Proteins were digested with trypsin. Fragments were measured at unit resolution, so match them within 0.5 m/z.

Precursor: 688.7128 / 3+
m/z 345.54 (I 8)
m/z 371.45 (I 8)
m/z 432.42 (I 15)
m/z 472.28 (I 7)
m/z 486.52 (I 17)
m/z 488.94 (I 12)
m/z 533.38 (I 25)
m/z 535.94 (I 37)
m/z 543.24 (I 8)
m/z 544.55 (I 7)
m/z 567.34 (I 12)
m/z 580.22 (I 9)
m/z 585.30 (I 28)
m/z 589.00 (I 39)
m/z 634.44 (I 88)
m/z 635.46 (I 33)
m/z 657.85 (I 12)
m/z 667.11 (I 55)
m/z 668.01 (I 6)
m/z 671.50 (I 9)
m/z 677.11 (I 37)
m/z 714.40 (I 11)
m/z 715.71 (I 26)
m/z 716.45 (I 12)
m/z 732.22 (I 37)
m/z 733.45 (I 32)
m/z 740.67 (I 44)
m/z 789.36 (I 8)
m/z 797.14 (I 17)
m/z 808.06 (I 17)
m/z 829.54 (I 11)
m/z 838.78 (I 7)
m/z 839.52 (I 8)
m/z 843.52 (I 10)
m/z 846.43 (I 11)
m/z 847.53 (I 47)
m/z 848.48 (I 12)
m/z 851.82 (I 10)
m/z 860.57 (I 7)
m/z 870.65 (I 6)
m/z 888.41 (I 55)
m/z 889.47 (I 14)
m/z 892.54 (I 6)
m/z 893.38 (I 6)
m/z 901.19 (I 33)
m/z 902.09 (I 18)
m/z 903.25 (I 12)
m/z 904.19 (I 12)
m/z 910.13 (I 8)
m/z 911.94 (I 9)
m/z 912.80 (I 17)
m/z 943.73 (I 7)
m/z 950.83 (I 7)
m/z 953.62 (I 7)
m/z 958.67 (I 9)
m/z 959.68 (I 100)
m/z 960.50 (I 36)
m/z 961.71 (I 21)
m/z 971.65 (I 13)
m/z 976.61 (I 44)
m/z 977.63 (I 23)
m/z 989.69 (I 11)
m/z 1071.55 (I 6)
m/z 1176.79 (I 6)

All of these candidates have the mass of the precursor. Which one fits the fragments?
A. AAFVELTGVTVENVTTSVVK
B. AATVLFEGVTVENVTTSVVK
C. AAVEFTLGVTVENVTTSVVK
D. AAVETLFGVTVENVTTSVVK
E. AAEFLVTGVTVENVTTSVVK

D

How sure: 0.90
Runners-up: AAIESLFGVTVENVTTSVVK (confidence 0.05)
Ion assignments under the best match: 432.42 (y4), 472.28 (b5), 486.52 (b10-18^2), 488.94 (y9^2), 533.38 (y5), 535.94 (b11-18^2), 567.34 (b6-18), 585.30 (b6), 589.00 (y11^2), 634.44 (y6), 635.46 (y6 13C), 667.11 (y13^2), 714.40 (b7-18), 733.45 (y7), 740.67 (y14^2), 789.36 (b8), 797.14 (y15^2), 808.06 (b16-18^2), 829.54 (y8-18), 847.53 (y8), 848.48 (y8 13C), 888.41 (b9), 889.47 (b9 13C), 901.19 (b18-18^2), 910.13 (b18^2), 911.94 (y17^2), 959.68 (b19^2), 976.61 (y9), 977.63 (y9 13C), 989.69 (b10), 1176.79 (y11)